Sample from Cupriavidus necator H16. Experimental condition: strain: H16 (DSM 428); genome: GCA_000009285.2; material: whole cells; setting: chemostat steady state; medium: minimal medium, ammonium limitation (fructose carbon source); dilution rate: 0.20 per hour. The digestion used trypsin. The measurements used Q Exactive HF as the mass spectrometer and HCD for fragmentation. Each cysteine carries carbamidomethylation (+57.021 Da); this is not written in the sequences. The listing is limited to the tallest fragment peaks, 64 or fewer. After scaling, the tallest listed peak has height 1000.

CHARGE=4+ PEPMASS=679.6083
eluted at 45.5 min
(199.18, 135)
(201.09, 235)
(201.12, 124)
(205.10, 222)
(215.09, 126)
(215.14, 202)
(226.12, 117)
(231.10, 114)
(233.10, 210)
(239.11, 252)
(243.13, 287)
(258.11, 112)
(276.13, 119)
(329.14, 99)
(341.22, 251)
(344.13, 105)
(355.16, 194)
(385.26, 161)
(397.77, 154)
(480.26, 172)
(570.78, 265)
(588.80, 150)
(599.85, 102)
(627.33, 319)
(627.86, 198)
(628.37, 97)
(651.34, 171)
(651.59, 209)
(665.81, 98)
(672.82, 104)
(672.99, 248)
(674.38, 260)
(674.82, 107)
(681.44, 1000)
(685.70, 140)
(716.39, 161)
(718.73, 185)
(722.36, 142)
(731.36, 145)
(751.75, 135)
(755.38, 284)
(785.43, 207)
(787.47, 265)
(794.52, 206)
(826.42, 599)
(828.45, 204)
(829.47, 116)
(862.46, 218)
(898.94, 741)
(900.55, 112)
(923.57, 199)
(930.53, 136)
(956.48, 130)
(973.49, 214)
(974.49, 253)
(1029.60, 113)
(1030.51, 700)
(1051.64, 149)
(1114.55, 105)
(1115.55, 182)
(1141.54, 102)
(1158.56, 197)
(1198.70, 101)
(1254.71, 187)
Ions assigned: 205.10 a2, 215.09 b2-H2O, 233.10 b2, 258.11 internal DAA, 341.22 y6 2+, 344.13 b3-H2O, 385.26 y3, 397.77 y7 2+, 599.85 y10 2+, 681.44 y6, 685.70 y19 3+, 718.73 y20 3+, 751.75 y21 3+, 785.43 y22 3+, 794.52 y7, 828.45 y23 3+, 923.57 y8, 1051.64 y9, 1198.70 y10
Possible identities:
1. MTETVVASRDDAAGLFQELPAKPLR	90%
Elemental formula: C118H195N33O38S; Calculated monoisotopic mass: 2714.4061 Da; Share of listed intensity explained: 30%; Cleavages seen: 11 of 24; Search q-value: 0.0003; Taxon: Cupriavidus necator; Neutral mass: 2714.404 Da